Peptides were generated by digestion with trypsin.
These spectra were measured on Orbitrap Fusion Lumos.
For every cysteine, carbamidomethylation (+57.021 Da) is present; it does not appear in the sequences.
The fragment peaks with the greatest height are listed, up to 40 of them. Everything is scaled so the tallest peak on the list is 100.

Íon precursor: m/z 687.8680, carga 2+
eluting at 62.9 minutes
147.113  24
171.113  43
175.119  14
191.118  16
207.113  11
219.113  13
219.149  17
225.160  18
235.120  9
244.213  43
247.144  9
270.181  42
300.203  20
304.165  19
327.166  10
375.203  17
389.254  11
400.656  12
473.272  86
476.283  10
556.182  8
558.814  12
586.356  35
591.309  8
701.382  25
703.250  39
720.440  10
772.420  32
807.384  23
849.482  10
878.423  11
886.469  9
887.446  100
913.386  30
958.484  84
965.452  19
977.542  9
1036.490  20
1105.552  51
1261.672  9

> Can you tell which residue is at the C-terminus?
Lysine, K.

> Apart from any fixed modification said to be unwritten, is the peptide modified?
Yes. Modification entry: deamidation on N6.

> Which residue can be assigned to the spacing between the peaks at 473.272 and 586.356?
Gap of 113.084 observed, consistent with residue mass 113.084 for leucine or isoleucine (L/I).

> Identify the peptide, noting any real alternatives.
1. IGVFAN[Deamidated]ADLPSAAK | 99%

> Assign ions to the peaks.
- y1, 147.113
- b2, 171.113
- int. FA-CO, 191.118
- int. FA, 219.113
- int. VF-CO, 219.149
- int. VF, 247.144
- b3, 270.181
- int. GVF, 304.165
- int. PSAA, 327.166
- int. GVFA, 375.203
- y5, 473.272
- y6, 586.356
- y7, 701.382
- y8, 772.420
- y9, 887.446
- y10, 958.484
- y11, 1105.552

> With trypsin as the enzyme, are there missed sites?
No site was missed.